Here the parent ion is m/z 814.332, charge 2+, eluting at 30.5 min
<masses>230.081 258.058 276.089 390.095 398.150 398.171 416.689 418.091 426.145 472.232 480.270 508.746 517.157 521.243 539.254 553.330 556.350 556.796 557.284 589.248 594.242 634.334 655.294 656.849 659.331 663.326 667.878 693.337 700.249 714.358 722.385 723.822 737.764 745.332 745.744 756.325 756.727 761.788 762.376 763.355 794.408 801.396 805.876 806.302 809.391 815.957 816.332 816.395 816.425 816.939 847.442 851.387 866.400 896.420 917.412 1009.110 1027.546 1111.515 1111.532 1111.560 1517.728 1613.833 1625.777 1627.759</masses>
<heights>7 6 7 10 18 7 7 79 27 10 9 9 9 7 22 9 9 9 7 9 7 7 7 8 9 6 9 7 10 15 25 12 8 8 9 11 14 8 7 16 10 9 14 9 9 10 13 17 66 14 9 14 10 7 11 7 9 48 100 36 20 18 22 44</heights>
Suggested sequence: C[Carbamidomethyl]N[Ammonia-loss]C[Carbamidomethyl]VPPGTYGNYDK, 40%
Precursor neutral mass: 1626.649 Da
Peak assignments: b_2 258.058, a_3 390.095, b_3 418.091, b_4 517.157, y_4-H2O 521.243, y_4 539.254, y_8 917.412, y_10 1111.515

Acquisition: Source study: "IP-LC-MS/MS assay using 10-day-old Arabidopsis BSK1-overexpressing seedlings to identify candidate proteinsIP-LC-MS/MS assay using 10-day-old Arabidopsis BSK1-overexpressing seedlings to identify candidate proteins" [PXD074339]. The origin of the sample is Arabidopsis thaliana. Conditions of this sample: material: seedlings; time: 10 days; extract: anti-GFP immunoprecipitation. Digestion enzyme: trypsin. MS2 spectra: CID, acquired on timsTOF Pro.